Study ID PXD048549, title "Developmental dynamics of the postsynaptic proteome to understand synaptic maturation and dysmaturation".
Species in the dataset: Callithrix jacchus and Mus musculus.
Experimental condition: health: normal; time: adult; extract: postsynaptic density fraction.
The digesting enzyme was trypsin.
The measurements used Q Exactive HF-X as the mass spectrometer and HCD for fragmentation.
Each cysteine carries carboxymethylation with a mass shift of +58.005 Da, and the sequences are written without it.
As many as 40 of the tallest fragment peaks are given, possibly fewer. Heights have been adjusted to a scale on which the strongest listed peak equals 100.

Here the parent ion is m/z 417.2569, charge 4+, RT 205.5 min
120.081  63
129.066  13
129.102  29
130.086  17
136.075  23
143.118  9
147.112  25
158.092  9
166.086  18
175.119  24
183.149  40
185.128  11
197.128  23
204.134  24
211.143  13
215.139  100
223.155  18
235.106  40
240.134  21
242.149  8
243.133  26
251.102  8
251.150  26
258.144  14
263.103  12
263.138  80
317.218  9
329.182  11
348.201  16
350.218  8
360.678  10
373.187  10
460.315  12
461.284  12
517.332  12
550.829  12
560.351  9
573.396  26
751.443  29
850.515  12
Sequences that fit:
- IEIPIHIVPHVTIGK | 0.99
Modified residues: none
Chemical formula: C79H132N20O19
Calculated monoisotopic mass: 1664.9978 Da
Error: +0.4 ppm
Matched intensity: 42%
Bond coverage: 8 of 14
Species: Callithrix jacchus
Measured neutral mass: 1664.998 Da
Residues the ladder does not order: I1-E2, I3-I5, H6-I7, P9-H10, V11-T12
Ions assigned: 129.102 = y1-18, 130.086 = y1-17, 147.112 = y1, 204.134 = y2, 215.139 = a2, 243.133 = b2, 251.150 = y7(3+), 317.218 = y3, 348.201 = int PIH, 350.218 = int HIV, 461.284 = int IPIH, 517.332 = y5, 550.829 = y10(2+), 560.351 = int PIHIV, 751.443 = y7, 850.515 = y8